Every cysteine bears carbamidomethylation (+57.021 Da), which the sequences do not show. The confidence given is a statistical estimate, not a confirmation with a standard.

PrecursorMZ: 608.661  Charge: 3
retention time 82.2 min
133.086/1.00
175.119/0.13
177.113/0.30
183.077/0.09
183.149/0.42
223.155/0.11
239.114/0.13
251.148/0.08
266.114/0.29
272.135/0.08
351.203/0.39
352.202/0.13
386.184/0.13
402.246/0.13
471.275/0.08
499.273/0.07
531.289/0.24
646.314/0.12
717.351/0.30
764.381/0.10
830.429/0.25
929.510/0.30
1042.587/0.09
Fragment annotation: 175.119 y1; 223.155 int HI-CO; 239.114 int TH; 251.148 int HI; 266.114 b3-H2O; 272.135 y2-NH3; 386.184 int FTH; 402.246 y3; 531.289 y4; 646.314 y5; 717.351 y6; 764.381 b7-H2O; 830.429 y7; 929.510 y8; 1042.587 y9
Peptide call: EGPIFTHIVLADEINR, probability 99%
Matched intensity: 50%

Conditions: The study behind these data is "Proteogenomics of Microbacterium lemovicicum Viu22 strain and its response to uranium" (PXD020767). Organism of origin: Microbacterium sp. LEw-1055. Sample details: strain: Viu22. Proteins were cut into peptides with trypsin. The instrument in this experiment was Q Exactive HF.